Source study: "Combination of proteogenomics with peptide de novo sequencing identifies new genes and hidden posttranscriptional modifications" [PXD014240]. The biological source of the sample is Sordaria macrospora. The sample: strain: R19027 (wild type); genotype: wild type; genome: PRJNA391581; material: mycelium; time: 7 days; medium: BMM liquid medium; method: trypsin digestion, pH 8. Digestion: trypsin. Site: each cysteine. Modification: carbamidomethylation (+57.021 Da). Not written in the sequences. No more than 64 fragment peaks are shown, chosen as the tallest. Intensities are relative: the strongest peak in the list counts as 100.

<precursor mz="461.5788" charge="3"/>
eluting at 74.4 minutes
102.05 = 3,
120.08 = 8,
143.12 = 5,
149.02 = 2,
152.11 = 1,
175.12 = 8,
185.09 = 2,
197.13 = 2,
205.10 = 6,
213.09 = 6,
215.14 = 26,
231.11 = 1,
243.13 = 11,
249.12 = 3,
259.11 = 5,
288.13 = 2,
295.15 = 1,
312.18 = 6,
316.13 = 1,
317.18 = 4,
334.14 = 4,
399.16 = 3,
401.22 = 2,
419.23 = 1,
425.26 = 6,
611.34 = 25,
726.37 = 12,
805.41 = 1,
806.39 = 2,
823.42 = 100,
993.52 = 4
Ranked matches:
  LEFGIPDWLHR, probability 0.99
Elemental formula: C66H95N17O16
Explained intensity: 89%
Bond coverage: 8 of 10
What each peak is: 823.42 is y6 | 215.14 is a2 | 611.34 is y4 | 726.37 is y5 | 243.13 is b2 | 120.08 is imm F | 175.12 is y1 | 205.10 is internal-FG | 425.26 is y3 | 312.18 is y2 | 213.09 is internal-PD | 993.52 is y8 | 334.14 is internal-EFG | 102.05 is imm E | 399.16 is internal-PDW | 806.39 is y6-NH3 | 185.09 is internal-PD-CO | 805.41 is y6-H2O | 295.15 is y2-NH3 | 316.13 is internal-EFG-H2O